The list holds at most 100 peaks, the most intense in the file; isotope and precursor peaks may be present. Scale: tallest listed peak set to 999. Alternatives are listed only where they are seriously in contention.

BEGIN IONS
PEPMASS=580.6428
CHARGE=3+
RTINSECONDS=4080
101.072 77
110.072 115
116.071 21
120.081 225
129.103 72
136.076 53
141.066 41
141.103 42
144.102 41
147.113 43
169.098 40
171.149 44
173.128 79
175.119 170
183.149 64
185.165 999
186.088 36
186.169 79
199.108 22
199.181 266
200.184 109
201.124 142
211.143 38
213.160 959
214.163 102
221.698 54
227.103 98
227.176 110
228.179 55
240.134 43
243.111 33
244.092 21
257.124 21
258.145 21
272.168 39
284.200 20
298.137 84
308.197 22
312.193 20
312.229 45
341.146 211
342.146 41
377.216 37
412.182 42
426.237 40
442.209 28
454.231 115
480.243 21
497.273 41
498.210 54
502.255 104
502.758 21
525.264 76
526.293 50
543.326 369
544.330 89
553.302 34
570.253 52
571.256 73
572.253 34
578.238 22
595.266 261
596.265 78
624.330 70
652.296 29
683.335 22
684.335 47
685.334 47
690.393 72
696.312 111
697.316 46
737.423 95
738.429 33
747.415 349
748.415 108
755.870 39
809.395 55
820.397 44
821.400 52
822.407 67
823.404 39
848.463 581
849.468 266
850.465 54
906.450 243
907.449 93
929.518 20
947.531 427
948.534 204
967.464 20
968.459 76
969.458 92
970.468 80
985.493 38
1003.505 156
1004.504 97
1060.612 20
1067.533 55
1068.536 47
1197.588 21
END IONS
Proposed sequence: VIAPENLPPLTPYC(+57.02)R (99%)
Modifications: carbamidomethylation on C14 | Chemical formula: C79H126N20O22S | Calculated mass: 1738.9076 Da | Protein match: ABI gene family member 3 (ABI3, Q9P2A4) | Residues: 124-138 | Precursor neutral mass: 1738.907 Da
Assigned peaks: {"175.12": "y1", "498.21": "y3", "595.27": "y4", "298.14": "y4^2", "696.31": "y5", "809.40": "y6", "906.45": "y7", "1003.51": "y8", "502.26": "y8^2", "213.16": "b2", "284.20": "b3", "624.33": "b6", "737.42": "b7", "578.24": "y4-NH3", "985.49": "y8-H2O", "755.87": "y13-NH3^2", "185.17": "a2", "141.10": "internal-AP-CO", "169.10": "internal-AP", "183.15": "internal-LP-CO", "199.11": "internal-TP", "211.14": "internal-LP", "227.10": "internal-PE", "244.09": "internal-EN", "308.20": "internal-LPP", "312.19": "internal-PLT", "341.15": "internal-PEN", "412.18": "internal-APEN", "454.23": "internal-PENL", "136.08": "immonium Y", "186.17": "a2 13C", "214.16": "b2 13C", "342.15": "internal-PEN 13C", "502.76": "y8^2 13C", "596.27": "y4 13C", "697.32": "y5 13C", "738.43": "b7 13C", "907.45": "y7 13C", "1004.50": "y8 13C"}

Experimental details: Sample from Homo sapiens. Recorded for this sample: material: colon tissue; method: LC-MS/MS, Q Exactive HF. The protein sample was treated with trypsin for digestion. The fragments were produced by HCD.